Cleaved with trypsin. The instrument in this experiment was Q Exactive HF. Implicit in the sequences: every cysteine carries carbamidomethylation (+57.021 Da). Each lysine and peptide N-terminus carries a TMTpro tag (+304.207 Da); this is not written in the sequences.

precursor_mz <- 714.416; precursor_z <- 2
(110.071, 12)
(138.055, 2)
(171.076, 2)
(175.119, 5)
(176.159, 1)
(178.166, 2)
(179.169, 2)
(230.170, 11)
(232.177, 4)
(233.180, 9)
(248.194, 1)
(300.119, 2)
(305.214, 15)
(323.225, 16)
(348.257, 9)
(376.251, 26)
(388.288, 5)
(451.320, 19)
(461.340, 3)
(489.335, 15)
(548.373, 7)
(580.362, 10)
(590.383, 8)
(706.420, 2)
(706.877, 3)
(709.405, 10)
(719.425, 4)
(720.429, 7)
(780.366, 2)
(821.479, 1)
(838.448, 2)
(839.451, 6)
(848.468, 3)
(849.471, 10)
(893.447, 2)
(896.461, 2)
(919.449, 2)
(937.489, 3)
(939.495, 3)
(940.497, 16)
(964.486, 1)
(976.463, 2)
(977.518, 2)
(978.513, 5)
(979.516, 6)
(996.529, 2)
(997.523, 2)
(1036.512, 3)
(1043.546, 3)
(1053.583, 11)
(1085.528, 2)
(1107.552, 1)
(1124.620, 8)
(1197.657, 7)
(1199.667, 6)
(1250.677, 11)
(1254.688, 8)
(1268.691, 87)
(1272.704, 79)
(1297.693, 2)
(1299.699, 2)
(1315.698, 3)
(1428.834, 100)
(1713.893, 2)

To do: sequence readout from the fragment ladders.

Precursor m/z 714.416 at 2+ works out to 1426.817 Da neutral mass.

Starting from water plus a proton (19.018), the y series reads from the C-terminus:
y1 451.320: +432.302 = K(+304.21)
y2 580.362: +129.042 = E
y3 709.405: +129.043 = E
y4 838.448: +129.043 = E
y5 939.495: +101.047 = T
Remainder from the last y ion to MH+: 488.33 = possibly A + L/I, after taking off the terminal +304.21 (order not shown)

The b series goes from the N-terminus, and its starting value is a proton (1.007):
b1 376.251: +375.244 = A with the terminal +304.21
b2 489.335: +113.084 = L/I
b3 590.383: +101.048 = T
b4 719.425: +129.042 = E
b5 848.468: +129.043 = E
b6 977.518: +129.050 = E
Taking water and the last b ion from MH+ leaves 432.30 = K(+304.21)

The match is the peptide AITEEEK. Its calculated mass is 1426.816 Da. The masses do not tell L from I, so that choice is not read from the ladders.

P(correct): 0.99
Peak annotations: 305.214 whole tag; 348.257 a1; 376.251 b1; 451.320 y1; 461.340 a2; 489.335 b2; 580.362 y2; 590.383 b3; 709.405 y3; 719.425 b4; 838.448 y4; 848.468 b5; 939.495 y5; 977.518 b6